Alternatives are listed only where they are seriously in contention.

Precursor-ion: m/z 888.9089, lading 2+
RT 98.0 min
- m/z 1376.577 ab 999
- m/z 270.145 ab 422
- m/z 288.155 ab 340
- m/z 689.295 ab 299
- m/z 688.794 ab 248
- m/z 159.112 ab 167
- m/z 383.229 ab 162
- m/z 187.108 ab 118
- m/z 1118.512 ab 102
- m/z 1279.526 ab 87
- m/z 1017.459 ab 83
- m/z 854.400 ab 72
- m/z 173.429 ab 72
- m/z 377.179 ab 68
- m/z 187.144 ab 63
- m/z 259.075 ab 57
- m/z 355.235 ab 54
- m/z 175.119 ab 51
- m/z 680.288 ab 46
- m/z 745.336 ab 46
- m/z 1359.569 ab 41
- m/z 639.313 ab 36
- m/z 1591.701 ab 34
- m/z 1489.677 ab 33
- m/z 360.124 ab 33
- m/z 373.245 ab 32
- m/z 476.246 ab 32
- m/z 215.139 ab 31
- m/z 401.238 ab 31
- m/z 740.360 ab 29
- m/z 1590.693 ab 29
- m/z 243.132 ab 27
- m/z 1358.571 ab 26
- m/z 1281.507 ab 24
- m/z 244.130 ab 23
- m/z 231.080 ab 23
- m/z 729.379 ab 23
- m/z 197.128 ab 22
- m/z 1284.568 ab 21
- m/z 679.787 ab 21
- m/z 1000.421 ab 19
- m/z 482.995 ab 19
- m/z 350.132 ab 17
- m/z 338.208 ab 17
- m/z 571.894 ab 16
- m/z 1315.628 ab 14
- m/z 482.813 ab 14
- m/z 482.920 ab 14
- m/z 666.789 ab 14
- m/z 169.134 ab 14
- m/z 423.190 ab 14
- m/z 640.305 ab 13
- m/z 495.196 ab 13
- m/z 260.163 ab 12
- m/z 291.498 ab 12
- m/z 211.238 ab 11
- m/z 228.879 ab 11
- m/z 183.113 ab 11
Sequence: SVTLPC[Carboxymethyl]TYNTYVSDR
Probability correct: 99%
Alternative assignments: nothing close
Modified residues: carboxymethylation on C6
Elemental formula: C76H117N19O28S
Error: -0.2 ppm
Matched intensity: 86%
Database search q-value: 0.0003
Protein: Cell surface A33 antigen (Gpa33, Q9JKA5)
Location: 38-52
Organism: Mus musculus
Observed mass: 1775.803 Da
Stretches of unproven order: S1-V2, S13-D14
Annotation:
ion	m/z
a2	159.112
y1	175.119
b2	187.108
int TL-CO	187.144
int TL-H2O	197.128
int TL	215.139
int PC[Carboxymethyl]-CO	231.080
int PC[Carboxymethyl]	259.075
a3	260.163
b3-H2O	270.145
b3	288.155
int PC[Carboxymethyl]T	360.124
a4	373.245
y3	377.179
b4-H2O	383.229
b4	401.238
y4	476.246
y5	639.313
y11-H2O^2+	679.787
y11^2+	688.794
y11^2+ isotope	689.295
y6	740.360
y12^2+	745.336
y7	854.400
y8	1017.459
y9	1118.512
y10	1279.526
y11-H2O	1358.571
y11-H2O isotope	1359.569
y11	1376.577

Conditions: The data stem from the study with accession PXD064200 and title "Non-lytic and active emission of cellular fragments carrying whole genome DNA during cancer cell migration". Sample source (organism): Mus musculus. For digestion, trypsin was used. Tandem mass spectra were obtained on Orbitrap Fusion.